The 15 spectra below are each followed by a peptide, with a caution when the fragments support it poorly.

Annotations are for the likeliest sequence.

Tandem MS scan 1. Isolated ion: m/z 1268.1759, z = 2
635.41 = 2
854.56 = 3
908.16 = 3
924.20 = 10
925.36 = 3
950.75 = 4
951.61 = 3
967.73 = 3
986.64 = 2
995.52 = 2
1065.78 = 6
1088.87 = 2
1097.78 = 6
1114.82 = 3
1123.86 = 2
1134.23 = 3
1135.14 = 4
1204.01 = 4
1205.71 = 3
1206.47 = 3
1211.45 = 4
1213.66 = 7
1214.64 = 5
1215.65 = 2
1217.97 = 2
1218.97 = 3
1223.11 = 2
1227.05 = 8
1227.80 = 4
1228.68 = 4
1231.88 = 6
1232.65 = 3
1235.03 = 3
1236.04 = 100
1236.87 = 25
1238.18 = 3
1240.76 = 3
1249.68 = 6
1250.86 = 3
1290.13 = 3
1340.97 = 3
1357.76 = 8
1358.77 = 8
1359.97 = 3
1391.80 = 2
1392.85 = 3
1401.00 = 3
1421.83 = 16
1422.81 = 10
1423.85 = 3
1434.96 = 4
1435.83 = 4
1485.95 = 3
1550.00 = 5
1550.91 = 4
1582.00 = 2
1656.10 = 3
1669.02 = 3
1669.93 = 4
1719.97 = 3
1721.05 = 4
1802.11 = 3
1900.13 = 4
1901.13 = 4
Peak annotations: 1421.83 -> y14, 1422.81 -> y14 isotope, 1550.00 -> y15, 1900.13 -> b18, 1901.13 -> b18 isotope, 1669.93 -> b16-H2O, 1550.91 -> y15 isotope, 1721.05 -> y17 isotope, 1719.97 -> y17, 854.56 -> b9-H2O, 1485.95 -> b14-NH3, 967.73 -> b10-H2O, 635.41 -> y7
Likeliest peptide: SVLVSESLGLKPYENAIVAAM(ox)AAGK selected as M+1
Probability: 60%
Neutral mass: 2534.337 Da (M+1 peak)

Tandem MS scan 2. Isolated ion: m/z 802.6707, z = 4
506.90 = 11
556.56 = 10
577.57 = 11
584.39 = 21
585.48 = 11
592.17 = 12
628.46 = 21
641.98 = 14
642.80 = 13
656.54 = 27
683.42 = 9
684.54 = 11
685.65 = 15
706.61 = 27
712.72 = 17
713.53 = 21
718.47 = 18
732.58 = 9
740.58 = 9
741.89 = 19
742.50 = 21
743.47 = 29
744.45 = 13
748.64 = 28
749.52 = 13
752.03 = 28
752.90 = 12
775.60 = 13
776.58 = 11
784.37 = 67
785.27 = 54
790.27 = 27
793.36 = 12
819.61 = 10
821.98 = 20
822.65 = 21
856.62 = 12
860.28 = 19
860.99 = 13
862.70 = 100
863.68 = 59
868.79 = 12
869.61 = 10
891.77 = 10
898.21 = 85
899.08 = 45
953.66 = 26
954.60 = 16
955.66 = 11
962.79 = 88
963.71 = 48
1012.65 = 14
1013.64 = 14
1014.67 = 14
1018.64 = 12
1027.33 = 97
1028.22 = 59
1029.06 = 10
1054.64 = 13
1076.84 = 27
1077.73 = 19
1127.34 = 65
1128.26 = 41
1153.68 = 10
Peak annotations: 862.70 -> y15^2, 1027.33 -> y18^2, 962.79 -> y17^2, 898.21 -> y16^2, 1127.34 -> y20^2, 743.47 -> b7, 1076.84 -> y19^2, 706.61 -> b13^2, 953.66 -> b9, 584.39 -> y4, 628.46 -> b6, 741.89 -> b14^2, 954.60 -> b9 isotope, 1012.65 -> y8 or b19^2, 744.45 -> b7 isotope, 1054.64 -> b10, 577.57 -> b11^2, 891.77 -> b17^2, 1153.68 -> b11
Likeliest peptide: SKTVVLDPITVEEAIDALEAVGHSFYVFR selected as M+2
Probability: 99%
PTMs: none
Chemical formula: C147H229N35O45
Calculated monoisotopic mass: 3204.6707 Da
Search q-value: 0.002
Neutral mass: 3206.654 Da (M+2 peak)

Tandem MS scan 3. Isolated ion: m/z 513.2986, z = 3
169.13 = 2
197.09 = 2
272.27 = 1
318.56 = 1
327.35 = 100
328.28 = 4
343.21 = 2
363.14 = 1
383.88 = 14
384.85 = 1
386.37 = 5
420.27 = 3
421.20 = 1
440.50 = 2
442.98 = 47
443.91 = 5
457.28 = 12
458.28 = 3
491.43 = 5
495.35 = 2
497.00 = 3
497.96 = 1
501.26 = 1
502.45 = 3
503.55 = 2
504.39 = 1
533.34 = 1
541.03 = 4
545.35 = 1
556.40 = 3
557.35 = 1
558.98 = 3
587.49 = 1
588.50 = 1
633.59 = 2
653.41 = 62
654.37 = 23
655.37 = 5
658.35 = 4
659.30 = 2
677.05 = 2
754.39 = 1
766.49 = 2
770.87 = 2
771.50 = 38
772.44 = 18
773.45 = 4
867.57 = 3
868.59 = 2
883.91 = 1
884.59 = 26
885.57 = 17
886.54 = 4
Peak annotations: 327.35 -> y6^2, 653.41 -> y6, 442.98 -> b8^2, 771.50 -> b7, 884.59 -> b8, 654.37 -> y6 isotope, 772.44 -> b7 isotope, 885.57 -> b8 isotope, 383.88 -> y7^2, 457.28 -> y4, 491.43 -> b9^2, 386.37 -> b7^2, 541.03 -> b10^2, 658.35 -> b6, 556.40 -> y5, 458.28 -> y4 isotope, 867.57 -> b8-NH3, 497.00 -> y9^2, 633.59 -> b12^2, 440.50 -> y8^2, 868.59 -> b8-NH3 isotope, 659.30 -> b6 isotope, 766.49 -> y7, 557.35 -> y5 isotope
Likeliest peptide: LGPNYLLLPVNAPR selected as M+1
Probability: 99%
PTMs: none
Chemical formula: C72H117N19O18
Calculated monoisotopic mass: 1535.8824 Da
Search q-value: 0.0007
Neutral mass: 1536.874 Da (M+1 peak)

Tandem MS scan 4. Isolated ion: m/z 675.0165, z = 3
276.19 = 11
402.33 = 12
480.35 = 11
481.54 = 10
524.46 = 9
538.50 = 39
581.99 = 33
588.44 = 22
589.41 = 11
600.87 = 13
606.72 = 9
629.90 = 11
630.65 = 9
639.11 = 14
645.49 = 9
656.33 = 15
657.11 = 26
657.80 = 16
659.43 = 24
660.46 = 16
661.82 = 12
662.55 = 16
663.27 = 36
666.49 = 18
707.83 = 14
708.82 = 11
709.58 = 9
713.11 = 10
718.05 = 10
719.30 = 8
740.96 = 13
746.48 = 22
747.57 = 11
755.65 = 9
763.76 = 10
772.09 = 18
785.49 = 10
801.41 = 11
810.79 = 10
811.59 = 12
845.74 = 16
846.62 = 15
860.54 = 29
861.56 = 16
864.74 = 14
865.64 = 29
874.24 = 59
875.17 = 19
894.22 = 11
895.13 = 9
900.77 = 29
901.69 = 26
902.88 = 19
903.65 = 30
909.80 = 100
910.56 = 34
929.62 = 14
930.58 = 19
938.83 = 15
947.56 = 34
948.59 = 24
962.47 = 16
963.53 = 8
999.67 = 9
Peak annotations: 909.80 -> y17^2, 874.24 -> y16^2, 538.50 -> b10^2, 947.56 -> y9, 581.99 -> b11^2, 860.54 -> y8, 659.43 -> y6, 948.59 -> y9 isotope, 588.44 -> y5, 746.48 -> y7, 772.09 -> y14^2, 861.56 -> y8 isotope, 845.74 -> y15^2, 962.47 -> b9, 639.11 -> b12^2, 707.83 -> y13^2, 402.33 -> y4, 747.57 -> y7 isotope, 589.41 -> y5 isotope, 276.19 -> b3, 480.35 -> b5, 718.05 -> b14^2, 963.53 -> b9 isotope
Likeliest peptide: GFAGFKPQELSNSAWALAK selected as M+1
Probability: 99%
PTMs: none
Chemical formula: C94H140N24O26
Calculated monoisotopic mass: 2021.0371 Da
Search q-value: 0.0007
Neutral mass: 2022.028 Da (M+1 peak)

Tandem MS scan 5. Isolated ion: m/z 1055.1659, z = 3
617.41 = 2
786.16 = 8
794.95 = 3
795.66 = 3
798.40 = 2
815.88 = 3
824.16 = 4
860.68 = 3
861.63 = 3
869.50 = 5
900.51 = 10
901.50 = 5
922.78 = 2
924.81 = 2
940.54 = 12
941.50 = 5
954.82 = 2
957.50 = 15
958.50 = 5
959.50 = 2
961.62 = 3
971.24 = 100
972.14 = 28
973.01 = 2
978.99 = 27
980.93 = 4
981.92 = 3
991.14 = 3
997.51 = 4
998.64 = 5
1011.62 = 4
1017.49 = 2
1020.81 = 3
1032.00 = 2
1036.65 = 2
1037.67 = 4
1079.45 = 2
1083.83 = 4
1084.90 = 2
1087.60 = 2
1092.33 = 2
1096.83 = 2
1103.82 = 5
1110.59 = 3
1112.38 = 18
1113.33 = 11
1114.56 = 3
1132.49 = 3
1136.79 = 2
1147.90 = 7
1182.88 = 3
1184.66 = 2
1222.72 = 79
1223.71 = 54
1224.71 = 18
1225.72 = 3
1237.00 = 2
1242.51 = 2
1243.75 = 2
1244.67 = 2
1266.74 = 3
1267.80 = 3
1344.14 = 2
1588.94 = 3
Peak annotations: 1112.38 -> y26^2, 957.50 -> y11, 940.54 -> b13, 900.51 -> y10, 958.50 -> y11 isotope, 869.50 -> b12, 941.50 -> b13 isotope, 901.50 -> y10 isotope, 997.51 -> b14, 1083.83 -> y25^2, 798.40 -> b11, 617.41 -> y7
Likeliest peptide: GGAAAAGEAAAAAGPGSAAAAEGVIEGVGPGEGAEAGGR selected as M+1
Probability: 60%
Neutral mass: 3162.476 Da (M+1 peak)

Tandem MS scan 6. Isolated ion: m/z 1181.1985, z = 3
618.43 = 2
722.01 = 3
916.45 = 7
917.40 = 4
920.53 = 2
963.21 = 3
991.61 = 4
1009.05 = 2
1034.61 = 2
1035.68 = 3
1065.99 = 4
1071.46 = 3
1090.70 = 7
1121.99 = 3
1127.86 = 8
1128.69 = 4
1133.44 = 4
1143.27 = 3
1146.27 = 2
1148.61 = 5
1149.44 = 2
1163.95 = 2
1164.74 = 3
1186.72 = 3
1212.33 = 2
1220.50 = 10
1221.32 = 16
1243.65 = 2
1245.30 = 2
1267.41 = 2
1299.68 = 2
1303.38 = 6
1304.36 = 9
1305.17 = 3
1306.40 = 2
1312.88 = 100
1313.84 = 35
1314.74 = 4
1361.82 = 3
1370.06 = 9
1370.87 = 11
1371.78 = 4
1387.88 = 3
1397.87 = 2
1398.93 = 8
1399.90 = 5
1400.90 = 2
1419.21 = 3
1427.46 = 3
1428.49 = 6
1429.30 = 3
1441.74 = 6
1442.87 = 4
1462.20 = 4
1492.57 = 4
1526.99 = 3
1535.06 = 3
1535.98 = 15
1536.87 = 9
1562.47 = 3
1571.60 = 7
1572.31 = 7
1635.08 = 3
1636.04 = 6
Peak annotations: 1312.88 -> y25^2, 1535.98 -> y29^2, 1220.50 -> y23^2, 1370.06 -> y26^2, 916.45 -> b10, 991.61 -> y19^2, 917.40 -> b10 isotope, 963.21 -> y18^2, 1186.72 -> y11, 618.43 -> y6, 1299.68 -> y12
Likeliest peptide: AAQGAASEDDPSPC(cam)NSGPSC(cam)HSGIPN(deam)KVEFPAGVK selected as M+2
Probability: 75%
Other possibilities: AAQGAASEDDPSPC(cam)N(deam)SGPSC(cam)HSGIPNKVEFPAGVK selected as M+2 5%
Neutral mass: 3540.574 Da (M+2 peak)

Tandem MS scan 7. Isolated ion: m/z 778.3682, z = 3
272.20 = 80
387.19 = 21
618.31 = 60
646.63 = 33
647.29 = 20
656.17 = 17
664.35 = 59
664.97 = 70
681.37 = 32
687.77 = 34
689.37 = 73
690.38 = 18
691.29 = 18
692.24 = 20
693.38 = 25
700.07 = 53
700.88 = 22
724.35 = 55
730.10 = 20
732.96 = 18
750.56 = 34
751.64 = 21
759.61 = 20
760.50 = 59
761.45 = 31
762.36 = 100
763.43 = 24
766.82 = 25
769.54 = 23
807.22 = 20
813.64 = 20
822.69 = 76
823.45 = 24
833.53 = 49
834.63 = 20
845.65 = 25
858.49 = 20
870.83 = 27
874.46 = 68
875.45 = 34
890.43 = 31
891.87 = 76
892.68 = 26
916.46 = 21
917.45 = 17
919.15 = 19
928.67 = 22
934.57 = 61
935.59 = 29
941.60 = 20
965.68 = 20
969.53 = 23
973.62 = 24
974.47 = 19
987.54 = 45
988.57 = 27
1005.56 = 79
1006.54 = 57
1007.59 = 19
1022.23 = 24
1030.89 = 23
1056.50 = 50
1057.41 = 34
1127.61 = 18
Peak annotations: 762.36 -> b6, 272.20 -> y2, 1005.56 -> b9, 822.69 -> b16^2, 689.37 -> y6, 874.46 -> y8, 934.57 -> b8, 618.31 -> y5, 664.35 -> y13^2, 760.50 -> y7, 1006.54 -> b9 isotope, 700.07 -> y14^2, 833.53 -> b7, 987.54 -> b9-H2O, 875.45 -> y8 isotope, 750.56 -> y15^2, 761.45 -> y7 isotope, 988.57 -> b9-H2O isotope, 763.43 -> b6 isotope, 1022.23 -> b20-H2O^2, 973.62 -> b19^2 or y9, 1030.89 -> b20^2, 916.46 -> b8-H2O, 387.19 -> y3, 834.63 -> b7 isotope, 730.10 -> b14^2, 813.64 -> b16-H2O^2, 690.38 -> y6 isotope
Likeliest peptide: WLYDALATAPAADVNAAC(cam)ADPR selected as M+1
Probability: 99%
PTMs: carbamidomethylation on C18
Chemical formula: C102H154N28O33S
Calculated monoisotopic mass: 2331.0954 Da
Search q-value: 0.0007
Neutral mass: 2332.083 Da (M+1 peak)

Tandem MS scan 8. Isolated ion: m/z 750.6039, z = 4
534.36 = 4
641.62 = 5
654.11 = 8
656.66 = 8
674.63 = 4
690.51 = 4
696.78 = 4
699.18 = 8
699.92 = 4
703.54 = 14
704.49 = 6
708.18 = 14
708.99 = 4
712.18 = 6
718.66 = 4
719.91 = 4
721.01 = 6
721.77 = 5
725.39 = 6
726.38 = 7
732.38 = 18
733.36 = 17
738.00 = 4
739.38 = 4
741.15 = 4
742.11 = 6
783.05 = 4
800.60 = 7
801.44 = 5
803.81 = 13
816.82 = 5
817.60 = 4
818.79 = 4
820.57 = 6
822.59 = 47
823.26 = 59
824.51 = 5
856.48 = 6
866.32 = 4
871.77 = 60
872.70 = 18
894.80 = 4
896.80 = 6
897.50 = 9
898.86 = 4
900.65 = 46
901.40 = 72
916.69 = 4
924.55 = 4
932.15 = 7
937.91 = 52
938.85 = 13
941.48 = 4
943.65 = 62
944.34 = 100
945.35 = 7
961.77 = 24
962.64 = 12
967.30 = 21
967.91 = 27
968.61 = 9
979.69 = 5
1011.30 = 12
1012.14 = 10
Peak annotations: 943.65 -> y25^3, 871.77 -> y23^3, 822.59 -> y22^3, 900.65 -> y24^3, 961.77 -> y17^2, 967.30 -> y26^3, 1011.30 -> y18^2, 534.36 -> b5
Likeliest peptide: VAESFGC(cam)NLVEGVMSHEMKQFVIDGSK selected as M+1
Probability: 55%
Neutral mass: 2998.386 Da (M+1 peak)

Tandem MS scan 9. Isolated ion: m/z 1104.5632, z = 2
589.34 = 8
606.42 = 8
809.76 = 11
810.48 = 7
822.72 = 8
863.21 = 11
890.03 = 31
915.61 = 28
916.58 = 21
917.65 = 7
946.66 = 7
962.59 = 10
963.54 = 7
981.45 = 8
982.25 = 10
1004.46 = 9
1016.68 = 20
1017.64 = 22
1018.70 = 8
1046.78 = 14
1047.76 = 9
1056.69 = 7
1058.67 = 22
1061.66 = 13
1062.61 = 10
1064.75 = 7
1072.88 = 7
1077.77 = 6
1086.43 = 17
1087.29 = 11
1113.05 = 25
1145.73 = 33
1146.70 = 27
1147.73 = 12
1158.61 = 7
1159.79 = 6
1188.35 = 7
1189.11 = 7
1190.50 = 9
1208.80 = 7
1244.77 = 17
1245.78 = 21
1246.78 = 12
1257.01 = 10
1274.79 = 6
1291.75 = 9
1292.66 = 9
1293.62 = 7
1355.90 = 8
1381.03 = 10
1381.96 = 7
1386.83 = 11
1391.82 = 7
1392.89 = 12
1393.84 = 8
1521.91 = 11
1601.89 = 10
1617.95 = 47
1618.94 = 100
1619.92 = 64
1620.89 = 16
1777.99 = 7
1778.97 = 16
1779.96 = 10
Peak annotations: 1617.95 -> y14, 1145.73 -> y10, 915.61 -> y8, 1146.70 -> y10 isotope, 916.58 -> y8 isotope, 1016.68 -> y9, 1244.77 -> y11, 1061.66 -> b9, 809.76 -> y14^2, 1062.61 -> b9 isotope, 962.59 -> b8, 1291.75 -> b11, 1190.50 -> b10, 1292.66 -> b11 isotope, 606.42 -> y5, 589.34 -> b5, 963.54 -> b8 isotope, 1777.99 -> y15, 1391.82 -> y12
Likeliest peptide: LMALC(cam)PEFVETPLVTQMVK selected as M+2
Probability: 60%
Other possibilities: LMALC(cam)PEFVETPLVTQ(deam)MVK selected as M+1 35%
A deamidated peptide is hard to tell from a heavier isotope of the unmodified one.
Neutral mass: 2207.112 Da (M+2 peak)

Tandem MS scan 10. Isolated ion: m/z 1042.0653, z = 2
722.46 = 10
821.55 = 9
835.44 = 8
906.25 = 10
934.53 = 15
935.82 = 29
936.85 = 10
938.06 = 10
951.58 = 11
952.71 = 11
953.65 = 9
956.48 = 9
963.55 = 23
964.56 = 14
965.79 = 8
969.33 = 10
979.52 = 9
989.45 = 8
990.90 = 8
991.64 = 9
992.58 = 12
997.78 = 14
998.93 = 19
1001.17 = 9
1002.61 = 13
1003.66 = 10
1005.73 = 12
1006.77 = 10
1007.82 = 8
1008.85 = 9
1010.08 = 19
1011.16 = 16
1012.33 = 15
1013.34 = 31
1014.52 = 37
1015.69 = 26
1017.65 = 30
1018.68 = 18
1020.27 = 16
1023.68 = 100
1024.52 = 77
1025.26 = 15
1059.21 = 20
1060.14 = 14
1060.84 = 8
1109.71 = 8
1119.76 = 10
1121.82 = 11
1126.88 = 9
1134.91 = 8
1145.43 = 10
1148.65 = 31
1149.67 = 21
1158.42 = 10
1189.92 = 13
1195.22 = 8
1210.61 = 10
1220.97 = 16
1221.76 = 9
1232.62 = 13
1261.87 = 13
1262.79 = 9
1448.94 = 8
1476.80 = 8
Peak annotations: 1148.65 -> y11, 963.55 -> y9, 1149.67 -> y11 isotope, 934.53 -> b8, 964.56 -> y9 isotope, 1261.87 -> y12, 722.46 -> y6 or b6, 1119.76 -> b10, 991.64 -> b9, 1262.79 -> y12 isotope, 821.55 -> b7, 835.44 -> y7
Likeliest peptide: AFQLFDVLGQGAIDFVTLK selected as M+1
Probability: 70%
Neutral mass: 2082.116 Da (M+1 peak)

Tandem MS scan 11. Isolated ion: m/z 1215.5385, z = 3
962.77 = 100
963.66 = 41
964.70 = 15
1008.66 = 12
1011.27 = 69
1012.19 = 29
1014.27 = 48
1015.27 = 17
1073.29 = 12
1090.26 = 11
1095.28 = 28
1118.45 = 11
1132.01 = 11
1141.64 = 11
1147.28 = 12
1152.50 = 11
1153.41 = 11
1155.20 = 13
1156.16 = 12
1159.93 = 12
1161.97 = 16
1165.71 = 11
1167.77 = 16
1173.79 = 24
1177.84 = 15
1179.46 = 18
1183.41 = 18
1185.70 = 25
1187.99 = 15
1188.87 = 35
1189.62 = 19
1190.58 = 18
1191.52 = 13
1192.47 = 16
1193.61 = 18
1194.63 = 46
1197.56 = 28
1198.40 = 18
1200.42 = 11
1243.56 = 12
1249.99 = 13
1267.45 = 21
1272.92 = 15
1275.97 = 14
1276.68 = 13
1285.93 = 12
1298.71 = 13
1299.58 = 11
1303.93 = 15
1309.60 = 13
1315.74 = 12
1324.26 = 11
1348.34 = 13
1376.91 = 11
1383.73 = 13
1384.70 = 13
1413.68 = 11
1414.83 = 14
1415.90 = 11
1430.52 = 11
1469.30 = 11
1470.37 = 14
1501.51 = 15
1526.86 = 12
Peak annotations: 1183.41 -> y10, 1501.51 -> b12, 1298.71 -> y11, 1526.86 -> y13, 1299.58 -> y11 isotope, 1413.68 -> y12, 1152.50 -> b9
Likeliest peptide: M(ox)YIQDKVEEYADEIFDLLDN(deam)GAHMYFC(cam)GLK
Probability: 55%
Neutral mass: 3643.594 Da

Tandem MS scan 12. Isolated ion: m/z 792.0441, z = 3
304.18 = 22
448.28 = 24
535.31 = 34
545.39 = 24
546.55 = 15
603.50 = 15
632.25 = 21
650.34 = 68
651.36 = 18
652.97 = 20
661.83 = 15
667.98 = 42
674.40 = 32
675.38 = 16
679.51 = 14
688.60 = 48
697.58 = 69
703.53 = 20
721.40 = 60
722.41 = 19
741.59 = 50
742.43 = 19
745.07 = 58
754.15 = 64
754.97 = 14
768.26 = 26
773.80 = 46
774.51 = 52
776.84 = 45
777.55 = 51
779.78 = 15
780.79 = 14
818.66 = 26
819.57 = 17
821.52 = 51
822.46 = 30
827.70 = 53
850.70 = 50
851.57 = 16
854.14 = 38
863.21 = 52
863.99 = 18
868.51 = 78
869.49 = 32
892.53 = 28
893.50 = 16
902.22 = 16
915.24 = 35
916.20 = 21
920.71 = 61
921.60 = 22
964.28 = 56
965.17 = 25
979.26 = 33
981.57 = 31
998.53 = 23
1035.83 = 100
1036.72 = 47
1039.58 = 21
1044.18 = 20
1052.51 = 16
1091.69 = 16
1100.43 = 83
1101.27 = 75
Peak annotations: 1035.83 -> b17^2, 821.52 -> y6, 850.70 -> b14^2, 741.59 -> b12^2, 776.84 -> b13^2, 667.98 -> b11^2, 915.24 -> b15^2, 979.26 -> b16^2, 674.40 -> y5, 822.46 -> y6 isotope, 892.53 -> y7, 545.39 -> y4, 304.18 -> y2, 1039.58 -> y8, 675.38 -> y5 isotope, 893.50 -> y7 isotope, 603.50 -> b10^2
Likeliest peptide: RGEYVTEQELEFAFEQLER selected as M+1
Probability: 95%
PTMs: none
Chemical formula: C105H157N27O36
Calculated monoisotopic mass: 2372.1285 Da
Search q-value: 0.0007
Neutral mass: 2373.110 Da (M+1 peak)

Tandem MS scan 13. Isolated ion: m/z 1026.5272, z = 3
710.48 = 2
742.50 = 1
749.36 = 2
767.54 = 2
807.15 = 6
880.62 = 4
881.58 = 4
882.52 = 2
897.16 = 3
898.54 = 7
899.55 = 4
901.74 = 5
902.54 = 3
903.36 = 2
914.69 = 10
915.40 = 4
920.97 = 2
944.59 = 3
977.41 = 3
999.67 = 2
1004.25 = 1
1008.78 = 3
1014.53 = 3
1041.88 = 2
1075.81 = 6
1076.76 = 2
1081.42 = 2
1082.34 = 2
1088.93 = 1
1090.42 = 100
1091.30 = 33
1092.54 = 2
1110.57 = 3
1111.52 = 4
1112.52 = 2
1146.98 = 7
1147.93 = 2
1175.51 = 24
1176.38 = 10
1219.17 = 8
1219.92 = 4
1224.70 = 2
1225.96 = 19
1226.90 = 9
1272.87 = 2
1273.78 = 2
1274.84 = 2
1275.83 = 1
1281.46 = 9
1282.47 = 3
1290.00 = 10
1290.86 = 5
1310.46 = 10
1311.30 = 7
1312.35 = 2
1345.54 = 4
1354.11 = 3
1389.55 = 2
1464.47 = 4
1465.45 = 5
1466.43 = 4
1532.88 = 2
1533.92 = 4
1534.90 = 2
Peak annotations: 1090.42 -> y20^2, 1175.51 -> y22^2, 1225.96 -> y23^2, 1290.00 -> y24^2, 1281.46 -> y24-H2O^2 or y24-NH3^2, 898.54 -> b9, 899.55 -> b9 isotope, 1354.11 -> y25^2
Likeliest peptide: EVAAQQTGLPPAN(deam)LWQVDKELGGWAAAQK
Probability: 35%
Other possibilities: EVAAQQTGLPPANLWQVDKELGGWAAAQK selected as M+1 35%; EVAAQQTGLPPANLWQVDKELGGWAAAQ(deam)K 10%; EVAAQQTGLPPANLWQ(deam)VDKELGGWAAAQK 10%
A deamidated peptide is hard to tell from a heavier isotope of the unmodified one.
Neutral mass: 3076.560 Da

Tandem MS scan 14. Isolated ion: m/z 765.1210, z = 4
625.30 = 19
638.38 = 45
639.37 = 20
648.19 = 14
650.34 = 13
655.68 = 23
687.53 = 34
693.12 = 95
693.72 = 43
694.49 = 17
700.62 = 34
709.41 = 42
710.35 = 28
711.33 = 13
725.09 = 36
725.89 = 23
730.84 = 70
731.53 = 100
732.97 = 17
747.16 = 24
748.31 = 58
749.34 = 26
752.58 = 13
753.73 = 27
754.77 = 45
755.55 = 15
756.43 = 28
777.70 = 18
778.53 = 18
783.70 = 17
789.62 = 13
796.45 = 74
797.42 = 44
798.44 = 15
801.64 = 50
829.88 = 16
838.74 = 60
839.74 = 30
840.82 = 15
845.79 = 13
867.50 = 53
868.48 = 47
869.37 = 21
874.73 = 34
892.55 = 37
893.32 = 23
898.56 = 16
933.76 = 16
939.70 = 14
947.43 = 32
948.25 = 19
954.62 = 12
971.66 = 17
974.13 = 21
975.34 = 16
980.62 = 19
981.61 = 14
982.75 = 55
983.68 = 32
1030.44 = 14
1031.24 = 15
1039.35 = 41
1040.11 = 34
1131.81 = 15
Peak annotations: 796.45 -> y8, 838.74 -> b16^2, 982.75 -> b19^2, 867.50 -> y9, 638.38 -> y6, 709.41 -> y7, 1039.35 -> b20^2, 639.37 -> y6 isotope, 980.62 -> y10, 981.61 -> y10 isotope
Likeliest peptide: QLPEEEAAAMAGQHLVAC(cam)GLLASADSAFAK selected as M+1
Probability: 70%
Other possibilities: Q(deam)LPEEEAAAMAGQHLVAC(cam)GLLASADSAFAK 15%
Neutral mass: 3056.455 Da (M+1 peak)

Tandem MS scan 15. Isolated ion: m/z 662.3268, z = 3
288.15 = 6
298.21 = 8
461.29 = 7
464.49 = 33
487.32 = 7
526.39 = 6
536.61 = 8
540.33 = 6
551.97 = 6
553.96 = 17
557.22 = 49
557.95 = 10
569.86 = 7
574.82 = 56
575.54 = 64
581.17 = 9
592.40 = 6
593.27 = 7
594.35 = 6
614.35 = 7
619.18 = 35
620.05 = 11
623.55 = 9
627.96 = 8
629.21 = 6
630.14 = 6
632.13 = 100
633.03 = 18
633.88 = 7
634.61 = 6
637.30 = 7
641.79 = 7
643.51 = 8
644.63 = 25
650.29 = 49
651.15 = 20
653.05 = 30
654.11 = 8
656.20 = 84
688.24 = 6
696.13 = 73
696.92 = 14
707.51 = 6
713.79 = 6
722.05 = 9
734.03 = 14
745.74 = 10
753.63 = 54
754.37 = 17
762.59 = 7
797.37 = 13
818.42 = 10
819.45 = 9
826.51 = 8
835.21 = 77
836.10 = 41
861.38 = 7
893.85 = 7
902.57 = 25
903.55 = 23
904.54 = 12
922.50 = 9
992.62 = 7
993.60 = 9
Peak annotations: 632.13 -> y12^2, 656.20 -> parent-H2O^3, 835.21 -> y15^2, 696.13 -> y13^2, 574.82 -> y11^2, 753.63 -> y14^2, 557.22 -> y15^3, 619.18 -> y16^3, 464.49 -> y13^3, 818.42 -> b6-H2O, 298.21 -> b2-H2O, 637.30 -> y6-NH3, 526.39 -> y10^2, 288.15 -> a2, 540.33 -> y5
Likeliest peptide: EWYDKNPGAIRNPNGPR selected as M+1
Probability: 99%
PTMs: none
Chemical formula: C87H130N28O26
Calculated monoisotopic mass: 1982.9711 Da
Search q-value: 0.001
Neutral mass: 1983.959 Da (M+1 peak)

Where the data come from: The material is from Chlamydomonas reinhardtii. Native lysis (liquid N2 grinding, freeze-thaw, NP40 buffer, sonication) or CelLytic PN nuclear extraction; SEC (BioSep-SEC-s4000) or mixed-bed ion exchange (PolyWAX-PolyWAX-PolyCAT); trypsin digestion (SP3 or in solution); C18 desalting; 75 min topspeed CID LC-MS/MS on Orbitrap Fusion or Fusion Lumos. The sample: run type: fraction series; strain: UTEX 2337 (cell wall-less); material: whole cells; extract: nuclear extract (CelLytic PN kit); method: size exclusion fractionation (BioSep-SEC-s4000), Orbitrap Fusion; fraction: 34. The digesting enzyme was trypsin. Fragments were measured at unit resolution, so match them within 0.5 m/z.